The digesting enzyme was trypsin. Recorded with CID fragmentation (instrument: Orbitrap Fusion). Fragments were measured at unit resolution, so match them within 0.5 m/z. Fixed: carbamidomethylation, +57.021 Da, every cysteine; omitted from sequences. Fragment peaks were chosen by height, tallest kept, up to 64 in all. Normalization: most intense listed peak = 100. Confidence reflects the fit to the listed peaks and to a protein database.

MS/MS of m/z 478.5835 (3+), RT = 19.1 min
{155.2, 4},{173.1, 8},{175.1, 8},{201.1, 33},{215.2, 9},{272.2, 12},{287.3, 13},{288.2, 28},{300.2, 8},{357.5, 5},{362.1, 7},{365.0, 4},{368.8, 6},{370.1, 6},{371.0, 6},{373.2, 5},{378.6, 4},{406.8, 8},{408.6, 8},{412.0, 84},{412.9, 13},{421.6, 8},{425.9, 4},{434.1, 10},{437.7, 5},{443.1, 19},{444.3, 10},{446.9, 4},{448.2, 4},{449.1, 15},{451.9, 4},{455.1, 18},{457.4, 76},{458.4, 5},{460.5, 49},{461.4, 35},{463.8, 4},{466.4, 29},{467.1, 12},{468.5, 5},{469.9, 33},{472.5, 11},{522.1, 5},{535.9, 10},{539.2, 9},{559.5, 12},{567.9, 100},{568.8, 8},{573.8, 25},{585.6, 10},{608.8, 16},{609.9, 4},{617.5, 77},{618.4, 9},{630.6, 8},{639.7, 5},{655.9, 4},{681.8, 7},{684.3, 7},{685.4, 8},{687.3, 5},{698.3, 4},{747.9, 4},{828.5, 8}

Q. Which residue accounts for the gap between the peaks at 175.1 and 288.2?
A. The two peaks differ by 113.1; this matches leucine or isoleucine (L/I), residue mass 113.1.

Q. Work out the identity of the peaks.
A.
* 175.1 = y1 +R
* 288.2 = y2 +L
* 287.3 = y4²⁺ +RE
* 539.2 = y8²⁺
* 567.9 = y9²⁺ +G
* 617.5 = y10²⁺ +V
* 412.0 = y10³⁺
* 681.8 = y11²⁺ +E
* 455.1 = y11³⁺
* 201.1 = b2 +AE
* 573.8 = b10²⁺
* 466.4 = y7-H2O²⁺
* 173.1 = a2
* 272.2 = a3
* 472.5 = p-H2O³⁺

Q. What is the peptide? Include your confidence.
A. {"AEVGKNM[+15.9949]DRELR": "almost certain"}

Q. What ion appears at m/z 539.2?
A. The identity of the m/z 539.2 peak is y8²⁺: the last 8 residues (KNMDRELR), charge 2+.

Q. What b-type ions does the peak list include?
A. b2 and b10.

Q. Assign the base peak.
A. m/z 567.9 is identified as y9²⁺, representing the last 9 residues (GKNMDRELR), charge 2+.